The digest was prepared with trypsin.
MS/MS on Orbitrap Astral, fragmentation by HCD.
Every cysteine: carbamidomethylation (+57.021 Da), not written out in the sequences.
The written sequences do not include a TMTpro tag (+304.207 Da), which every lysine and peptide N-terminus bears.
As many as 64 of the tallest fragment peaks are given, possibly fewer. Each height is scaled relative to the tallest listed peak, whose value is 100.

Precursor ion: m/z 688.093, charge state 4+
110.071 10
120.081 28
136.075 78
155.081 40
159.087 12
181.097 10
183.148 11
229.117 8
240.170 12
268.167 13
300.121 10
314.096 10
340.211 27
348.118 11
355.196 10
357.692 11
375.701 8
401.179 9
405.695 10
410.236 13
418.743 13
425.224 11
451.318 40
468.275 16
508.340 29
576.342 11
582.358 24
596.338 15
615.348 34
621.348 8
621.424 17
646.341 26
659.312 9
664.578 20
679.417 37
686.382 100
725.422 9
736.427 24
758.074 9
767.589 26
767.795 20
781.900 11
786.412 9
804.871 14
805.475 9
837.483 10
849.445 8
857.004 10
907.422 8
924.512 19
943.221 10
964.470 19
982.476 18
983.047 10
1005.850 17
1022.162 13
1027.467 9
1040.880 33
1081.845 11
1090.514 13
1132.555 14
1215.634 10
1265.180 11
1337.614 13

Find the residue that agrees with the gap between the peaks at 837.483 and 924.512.
Between the peaks lies a gap of 87.029, matching serine (S), for which the residue mass is 87.032.

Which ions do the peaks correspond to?
- immonium F, 120.081
- immonium Y, 136.075
- int PG, 155.081
- int PGI, 268.167
- y3 2+, 340.211
- int PGIS, 355.196
- y5-H2O 2+, 410.236
- y1, 451.318
- b1, 468.275
- y2, 582.358
- y9 2+, 596.338
- b2, 615.348
- y3, 679.417
- b3, 686.382
- y4, 736.427
- y5, 837.483
- b4, 849.445
- y6, 924.512
- b5, 964.470

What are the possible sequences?
YFAYDCEASFPGISTGPMK
Confidence in the match: 99%

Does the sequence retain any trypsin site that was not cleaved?
None.